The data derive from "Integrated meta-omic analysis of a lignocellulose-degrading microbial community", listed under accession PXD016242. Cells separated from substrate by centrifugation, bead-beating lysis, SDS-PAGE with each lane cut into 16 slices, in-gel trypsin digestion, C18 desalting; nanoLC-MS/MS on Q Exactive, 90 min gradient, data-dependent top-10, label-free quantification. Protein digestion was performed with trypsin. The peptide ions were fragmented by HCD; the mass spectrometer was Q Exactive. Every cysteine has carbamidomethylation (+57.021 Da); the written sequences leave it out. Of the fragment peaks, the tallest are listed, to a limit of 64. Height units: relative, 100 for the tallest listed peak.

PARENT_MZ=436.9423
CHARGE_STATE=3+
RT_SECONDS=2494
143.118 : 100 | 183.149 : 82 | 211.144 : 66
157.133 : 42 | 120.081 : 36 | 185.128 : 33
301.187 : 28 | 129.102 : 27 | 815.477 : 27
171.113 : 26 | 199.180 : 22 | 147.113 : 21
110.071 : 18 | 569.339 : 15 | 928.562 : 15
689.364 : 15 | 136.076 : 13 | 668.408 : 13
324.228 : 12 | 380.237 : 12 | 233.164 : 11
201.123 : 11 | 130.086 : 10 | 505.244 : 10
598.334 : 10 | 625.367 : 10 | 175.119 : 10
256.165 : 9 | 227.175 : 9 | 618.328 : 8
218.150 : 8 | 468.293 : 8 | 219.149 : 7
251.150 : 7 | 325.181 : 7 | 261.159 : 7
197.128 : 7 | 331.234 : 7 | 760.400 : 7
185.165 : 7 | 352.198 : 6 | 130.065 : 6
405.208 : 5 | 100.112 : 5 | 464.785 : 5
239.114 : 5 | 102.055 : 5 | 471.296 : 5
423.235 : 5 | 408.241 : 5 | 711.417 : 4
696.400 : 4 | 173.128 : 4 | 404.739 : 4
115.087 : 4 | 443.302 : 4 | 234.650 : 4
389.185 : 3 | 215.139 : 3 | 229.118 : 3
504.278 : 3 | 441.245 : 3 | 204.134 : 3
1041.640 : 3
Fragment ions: 110.071 = H immonium, 120.081 = F immonium, 129.102 = y1-18, 130.086 = y1-17, 143.118 = a2, 147.113 = y1, 171.113 = b2, 201.123 = y2-17, 218.150 = y2, 234.650 = y4^2, 324.228 = int. PLI, 331.234 = y3, 352.198 = int. THL, 380.237 = y10^3, 408.241 = y7^2, 423.235 = int. THLA, 464.785 = y8^2, 468.293 = y4, 471.296 = int. PLIF, 569.339 = y5, 668.408 = y6, 815.477 = y7, 928.562 = y8, 1041.640 = y9
Putative peptide: AVPLIFVTHLAK 99%
Elemental formula: C64H105N15O14; Precursor mass error: +6.5 ppm; Share of listed intensity explained: 44%; Backbone bonds with an ion: 10 of 11; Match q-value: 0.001; Taxon: Acetivibrio thermocellus; Observed mass: 1307.805 Da; Order taken from the database: A1-V2